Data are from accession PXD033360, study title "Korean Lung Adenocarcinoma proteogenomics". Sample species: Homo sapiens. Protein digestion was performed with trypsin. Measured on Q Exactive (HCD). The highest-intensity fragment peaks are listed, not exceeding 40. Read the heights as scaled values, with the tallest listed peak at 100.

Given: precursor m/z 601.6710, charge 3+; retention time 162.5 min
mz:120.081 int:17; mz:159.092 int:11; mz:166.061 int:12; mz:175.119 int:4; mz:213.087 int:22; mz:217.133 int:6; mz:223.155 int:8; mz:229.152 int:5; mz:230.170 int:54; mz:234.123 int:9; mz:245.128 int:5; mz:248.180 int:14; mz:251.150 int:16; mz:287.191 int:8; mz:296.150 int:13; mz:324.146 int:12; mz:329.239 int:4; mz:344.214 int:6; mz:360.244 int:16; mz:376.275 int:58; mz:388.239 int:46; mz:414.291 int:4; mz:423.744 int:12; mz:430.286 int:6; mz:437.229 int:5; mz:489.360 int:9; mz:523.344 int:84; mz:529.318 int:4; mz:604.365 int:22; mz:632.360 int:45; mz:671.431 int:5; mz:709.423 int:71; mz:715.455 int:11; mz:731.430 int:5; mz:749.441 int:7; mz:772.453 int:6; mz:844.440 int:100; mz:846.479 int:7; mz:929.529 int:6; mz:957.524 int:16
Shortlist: {"[+229.1629]-GTPFPDIHWFK[+229.1629]": 0.99}
PTMs: a TMT 6/10/11-plex tag on the N-terminus and a TMT 6/10/11-plex tag on K11; Elemental formula: C83[13C]8H129N17[15N]2O19; Theoretical neutral mass: 1801.9921 Da; Mass error: -0.5 ppm; Cleavages seen: 8 of 10; Taxon: Homo sapiens; Residues whose order the peaks leave open: P3-F4, P5-D6
Labelled peaks:
F immonium 120.081
W immonium 159.092
internal PD 213.087
internal PF-CO 217.133
internal IH-CO 223.155
tag ion 230.170
internal PF 245.128
internal IH 251.150
b1 287.191
internal HW-CO 296.150
internal HW 324.146
a2 360.244
y1 376.275
b2 388.239
y4²⁺ 423.744
internal IHW 437.229
y2 523.344
a4 604.365
b4 632.360
y3 709.423
b6 844.440
y4 846.479
a7 929.529
b7 957.524